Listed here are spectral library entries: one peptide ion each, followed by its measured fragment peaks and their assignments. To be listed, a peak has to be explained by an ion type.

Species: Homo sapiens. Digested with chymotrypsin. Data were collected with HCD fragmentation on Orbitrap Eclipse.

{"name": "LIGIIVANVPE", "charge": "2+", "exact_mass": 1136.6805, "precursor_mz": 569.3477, "Mz": [186.087, 199.180, 213.159, 227.175, 245.113, 284.197, 285.156, 344.182, 369.286, 383.265, 384.224, 397.281, 398.240, 482.371, 510.366, 609.435, 680.474, 777.487, 794.516, 893.581], "rel": [18, 111, 16, 53, 1000, 126, 53, 25, 66, 51, 42, 90, 42, 16, 34, 20, 17, 24, 34, 37], "ion": ["int(AN)", "a2", "int(IV)", "b2", "y2", "b3", "int(VAN)", "y3", "a4", "int(GIIV)", "int(VANV)", "b4", "int(IVAN)", "a5", "b5", "b6", "b7", "b8-NH3", "b8", "b9"]}
Confidence: 99%

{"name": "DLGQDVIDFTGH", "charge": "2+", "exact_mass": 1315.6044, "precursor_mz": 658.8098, "Mz": [120.081, 156.077, 186.087, 201.123, 213.098, 229.118, 244.092, 268.130, 286.140, 301.114, 314.146, 328.186, 400.183, 414.199, 443.212, 461.214, 507.238, 511.214, 529.225, 576.241, 628.293, 671.314, 689.324, 788.392, 903.417, 1014.450, 1071.467, 1088.495], "rel": [41, 235, 81, 1000, 252, 237, 34, 29, 90, 157, 228, 33, 41, 52, 59, 212, 51, 32, 53, 435, 33, 34, 420, 177, 351, 54, 46, 263], "ion": ["F immonium", "y1", "int(GQ)", "a2", "y2", "b2", "int(QD)", "b3-H2O", "b3", "int(GQD)", "y3", "int(DVI)", "int(GQDV)", "b4", "int(DVID)", "y4", "y9-H2O^2", "b5-H2O", "b5", "y5", "b6", "y6-H2O", "y6", "y7", "y8", "y9-NH3", "y10-NH3", "y10"]}
Confidence: 99%